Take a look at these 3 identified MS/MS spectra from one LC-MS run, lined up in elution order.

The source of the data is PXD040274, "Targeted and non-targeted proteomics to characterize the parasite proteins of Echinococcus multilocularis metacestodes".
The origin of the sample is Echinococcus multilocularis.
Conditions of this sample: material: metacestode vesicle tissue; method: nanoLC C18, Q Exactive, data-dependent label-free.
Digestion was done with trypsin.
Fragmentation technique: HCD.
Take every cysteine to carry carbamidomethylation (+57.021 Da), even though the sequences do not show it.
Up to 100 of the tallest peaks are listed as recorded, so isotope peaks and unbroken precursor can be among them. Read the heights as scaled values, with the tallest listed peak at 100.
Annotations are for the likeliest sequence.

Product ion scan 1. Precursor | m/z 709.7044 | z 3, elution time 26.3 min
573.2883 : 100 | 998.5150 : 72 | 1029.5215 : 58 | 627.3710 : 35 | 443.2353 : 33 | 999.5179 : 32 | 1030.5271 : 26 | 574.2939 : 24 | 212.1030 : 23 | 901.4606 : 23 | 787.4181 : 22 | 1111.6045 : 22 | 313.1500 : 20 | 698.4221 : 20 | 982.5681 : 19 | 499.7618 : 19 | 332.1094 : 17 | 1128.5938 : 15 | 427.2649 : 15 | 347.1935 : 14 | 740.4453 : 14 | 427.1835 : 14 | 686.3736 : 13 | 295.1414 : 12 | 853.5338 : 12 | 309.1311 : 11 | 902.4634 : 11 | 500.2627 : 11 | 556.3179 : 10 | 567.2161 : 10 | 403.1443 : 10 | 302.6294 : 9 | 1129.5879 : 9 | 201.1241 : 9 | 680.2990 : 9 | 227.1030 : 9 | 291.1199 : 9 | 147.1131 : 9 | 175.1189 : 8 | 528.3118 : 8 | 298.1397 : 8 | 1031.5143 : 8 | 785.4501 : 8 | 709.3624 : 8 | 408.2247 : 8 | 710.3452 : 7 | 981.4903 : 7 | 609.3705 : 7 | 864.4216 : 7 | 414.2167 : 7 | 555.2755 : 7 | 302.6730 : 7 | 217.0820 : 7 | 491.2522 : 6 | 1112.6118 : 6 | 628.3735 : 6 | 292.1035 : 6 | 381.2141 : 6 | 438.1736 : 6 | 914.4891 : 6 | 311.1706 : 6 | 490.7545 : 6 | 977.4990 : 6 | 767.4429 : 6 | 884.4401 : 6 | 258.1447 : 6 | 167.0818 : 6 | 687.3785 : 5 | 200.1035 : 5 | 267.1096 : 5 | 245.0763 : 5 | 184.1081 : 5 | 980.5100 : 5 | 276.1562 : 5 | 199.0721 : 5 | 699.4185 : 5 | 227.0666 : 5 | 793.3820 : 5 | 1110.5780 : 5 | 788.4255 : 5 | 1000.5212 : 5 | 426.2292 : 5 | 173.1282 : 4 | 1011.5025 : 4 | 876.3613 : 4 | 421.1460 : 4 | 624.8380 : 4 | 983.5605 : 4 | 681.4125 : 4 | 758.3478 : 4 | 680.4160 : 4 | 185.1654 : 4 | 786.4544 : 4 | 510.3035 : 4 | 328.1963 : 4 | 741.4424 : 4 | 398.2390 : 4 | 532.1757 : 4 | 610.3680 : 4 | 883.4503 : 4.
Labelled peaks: y1 at 147.1131 | internal VT-CO at 173.1282 | internal PN-CO at 184.1081 | internal SE-H2O at 199.0721 | internal AQ at 200.1035 | internal VT at 201.1241 | internal PN at 212.1030 | internal SE at 217.0820 | internal ED-H2O at 227.0666 | internal PE at 227.1030 | internal ED at 245.0763 | y2-H2O at 258.1447 | y2 at 276.1562 | internal PNT-H2O at 295.1414 | internal PEA at 298.1397 | b3-NH3 at 311.1706 | internal PNT at 313.1500 | b3 at 328.1963 | internal SED at 332.1094 | y3 at 347.1935 | internal ASED at 403.1443 | internal PEAE at 427.1835 | b4 at 427.2649 | y9-H2O 2+ at 490.7545 | y9-NH3 2+ at 491.2522 | y9 2+ at 499.7618 | y9 2+ 13C at 500.2627 | b5-H2O at 510.3035 | b5 at 528.3118 | y5-H2O at 555.2755 | y5 at 573.2883 | y5 13C at 574.2939 | b6-H2O at 609.3705 | b6-H2O 13C at 610.3680 | b7-H2O at 680.4160 | y6 at 686.3736 | y6 13C at 687.3785 | b7 at 698.4221 | b8-H2O at 767.4429 | b8 at 785.4501 | b8 13C at 786.4544 | y7 at 787.4181 | y7 13C at 788.4255 | y8-H2O at 883.4503 | y8-NH3 at 884.4401 | y8 at 901.4606 | y8 13C at 902.4634 | b9 at 914.4891 | y9-H2O at 980.5100 | y9-NH3 at 981.4903 | y9 at 998.5150 | y9 13C at 999.5179 | y9 13C2 at 1000.5212 | b10-H2O at 1011.5025 | b10 at 1029.5215 | b10 13C at 1030.5271 | b11-H2O at 1110.5780 | b11 at 1128.5938 | b11 13C at 1129.5879
Potential peptides:
  KAQVTVASEDVPNTLPEAEK at M+1	99%

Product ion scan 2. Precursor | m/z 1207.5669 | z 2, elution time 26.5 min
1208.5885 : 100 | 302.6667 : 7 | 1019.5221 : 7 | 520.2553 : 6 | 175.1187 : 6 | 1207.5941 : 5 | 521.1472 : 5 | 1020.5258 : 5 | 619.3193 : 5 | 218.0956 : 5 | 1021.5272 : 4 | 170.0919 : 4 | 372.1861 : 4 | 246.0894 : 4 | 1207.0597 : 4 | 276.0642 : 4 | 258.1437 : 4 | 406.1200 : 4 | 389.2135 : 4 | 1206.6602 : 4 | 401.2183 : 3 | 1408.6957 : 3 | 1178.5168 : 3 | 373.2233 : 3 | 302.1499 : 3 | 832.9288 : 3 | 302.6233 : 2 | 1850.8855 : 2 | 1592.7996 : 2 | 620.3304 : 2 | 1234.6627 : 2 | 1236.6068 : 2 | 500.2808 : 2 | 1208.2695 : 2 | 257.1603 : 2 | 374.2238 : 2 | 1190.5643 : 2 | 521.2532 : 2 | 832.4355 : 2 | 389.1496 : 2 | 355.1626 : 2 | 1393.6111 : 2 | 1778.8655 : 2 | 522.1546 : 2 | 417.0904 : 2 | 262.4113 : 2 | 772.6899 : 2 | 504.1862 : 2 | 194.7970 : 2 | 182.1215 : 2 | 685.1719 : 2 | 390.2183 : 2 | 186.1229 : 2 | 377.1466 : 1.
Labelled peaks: a2 at 218.0956 | b2 at 246.0894 | y2-H2O at 257.1603 | y2-NH3 at 258.1437 | internal PGF at 302.1499 | y3-NH3 at 372.1861 | internal CDI at 389.1496 | y3 at 389.2135 | y3 13C at 390.2183 | internal PGFV at 401.2183 | b3 at 406.1200 | y4 at 520.2553 | b4 at 521.1472 | b4 13C at 522.1546 | y5 at 619.3193 | y9 at 1019.5221 | y9 13C at 1020.5258 | y9 13C2 at 1021.5272 | y11 at 1234.6627
Potential peptides:
  NMCDIDAGKGDSKPGFVVMNQK at M+3	90%

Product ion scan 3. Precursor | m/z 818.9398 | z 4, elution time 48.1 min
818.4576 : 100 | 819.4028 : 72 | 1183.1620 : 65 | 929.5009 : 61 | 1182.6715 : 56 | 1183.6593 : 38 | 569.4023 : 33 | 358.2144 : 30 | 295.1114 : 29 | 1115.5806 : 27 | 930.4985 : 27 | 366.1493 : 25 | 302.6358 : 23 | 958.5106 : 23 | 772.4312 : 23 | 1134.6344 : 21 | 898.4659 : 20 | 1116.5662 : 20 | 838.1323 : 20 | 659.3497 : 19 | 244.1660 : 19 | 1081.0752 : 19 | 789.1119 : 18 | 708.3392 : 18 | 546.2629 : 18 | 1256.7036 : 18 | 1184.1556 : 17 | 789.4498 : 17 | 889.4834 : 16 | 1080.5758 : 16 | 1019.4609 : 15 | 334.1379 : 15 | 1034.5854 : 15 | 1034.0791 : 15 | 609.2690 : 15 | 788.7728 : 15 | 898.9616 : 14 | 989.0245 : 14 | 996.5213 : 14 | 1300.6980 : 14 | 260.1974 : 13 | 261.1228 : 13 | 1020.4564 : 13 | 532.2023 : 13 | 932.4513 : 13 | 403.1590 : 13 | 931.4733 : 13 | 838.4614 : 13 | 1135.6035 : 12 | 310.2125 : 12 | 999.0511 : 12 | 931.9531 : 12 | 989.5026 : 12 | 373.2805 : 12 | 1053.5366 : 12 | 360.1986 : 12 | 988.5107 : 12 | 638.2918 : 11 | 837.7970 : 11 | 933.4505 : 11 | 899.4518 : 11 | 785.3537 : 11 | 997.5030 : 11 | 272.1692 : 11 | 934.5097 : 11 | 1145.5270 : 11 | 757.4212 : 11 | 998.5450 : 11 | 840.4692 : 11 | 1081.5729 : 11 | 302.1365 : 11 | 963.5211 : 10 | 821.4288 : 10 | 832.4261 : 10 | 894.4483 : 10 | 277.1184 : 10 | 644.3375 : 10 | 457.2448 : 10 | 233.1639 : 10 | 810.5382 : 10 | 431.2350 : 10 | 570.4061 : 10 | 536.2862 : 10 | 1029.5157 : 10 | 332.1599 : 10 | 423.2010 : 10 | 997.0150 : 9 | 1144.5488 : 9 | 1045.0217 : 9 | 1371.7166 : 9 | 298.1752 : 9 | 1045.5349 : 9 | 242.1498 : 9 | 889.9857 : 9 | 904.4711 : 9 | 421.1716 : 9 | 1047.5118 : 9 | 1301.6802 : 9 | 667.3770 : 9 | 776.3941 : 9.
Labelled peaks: y2 at 260.1974 | b3 at 334.1379 | y3 at 373.2805 | b4-H2O at 403.1590 | b4 at 421.1716 | b5-H2O at 532.2023 | y5 at 569.4023 | y5 13C at 570.4061 | y22 3+ at 788.7728 | y22 3+ 13C at 789.1119 | y22 3+ 13C2 at 789.4498 | y8 at 810.5382 | y23 3+ at 837.7970 | y23 3+ 13C at 838.1323 | y23 3+ 13C2 at 838.4614 | y18 2+ at 998.5450 | y18 2+ 13C at 999.0511 | y19 2+ at 1034.0791 | y19 2+ 13C at 1034.5854 | y22 2+ at 1182.6715
Potential peptides:
  GFESEPIFPSLAAFVHDHTIHQGALPVLLK at M+2	90%